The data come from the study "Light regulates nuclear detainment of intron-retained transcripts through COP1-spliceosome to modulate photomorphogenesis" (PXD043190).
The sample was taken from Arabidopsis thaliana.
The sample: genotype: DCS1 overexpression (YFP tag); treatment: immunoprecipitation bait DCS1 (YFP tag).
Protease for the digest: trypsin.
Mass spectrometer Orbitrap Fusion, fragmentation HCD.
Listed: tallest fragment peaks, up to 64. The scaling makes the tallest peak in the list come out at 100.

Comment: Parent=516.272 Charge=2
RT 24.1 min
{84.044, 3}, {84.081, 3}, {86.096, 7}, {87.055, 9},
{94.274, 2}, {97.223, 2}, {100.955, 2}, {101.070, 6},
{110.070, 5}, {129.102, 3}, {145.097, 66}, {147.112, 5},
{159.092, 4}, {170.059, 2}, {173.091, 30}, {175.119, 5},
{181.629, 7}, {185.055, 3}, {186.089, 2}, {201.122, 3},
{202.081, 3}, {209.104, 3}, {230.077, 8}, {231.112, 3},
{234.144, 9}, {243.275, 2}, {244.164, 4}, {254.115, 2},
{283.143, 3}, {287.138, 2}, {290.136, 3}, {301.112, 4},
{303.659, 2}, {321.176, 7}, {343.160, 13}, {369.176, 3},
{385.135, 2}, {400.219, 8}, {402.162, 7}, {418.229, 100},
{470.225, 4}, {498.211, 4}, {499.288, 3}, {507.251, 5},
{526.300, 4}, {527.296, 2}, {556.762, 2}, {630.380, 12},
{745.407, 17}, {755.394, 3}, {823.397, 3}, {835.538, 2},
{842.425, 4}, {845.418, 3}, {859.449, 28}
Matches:
- TANDIVPSSK, 99%
Mods: none; Elemental formula: C43H74N12O17; Cleavage: one end was not made by the enzyme; Order not shown by the fragments: T1-A2, I5-V6
Ions assigned: 147.112 = y1, 234.144 = y2, 321.176 = y3, 418.229 = y4, 630.380 = y6, 745.407 = y7, 859.449 = y8, 173.091 = b2, 402.162 = b4, 129.102 = y1-H2O, 400.219 = y4-H2O, 499.288 = y5-H2O, 842.425 = y8-NH3, 385.135 = b4-NH3, 145.097 = a2, 186.089 = internal AN, 202.081 = internal ND-CO, 230.077 = internal ND, 301.112 = internal AND, 343.160 = internal NDI, 84.081 = imm. K-NH3, 86.096 = imm. L/I, 87.055 = imm. N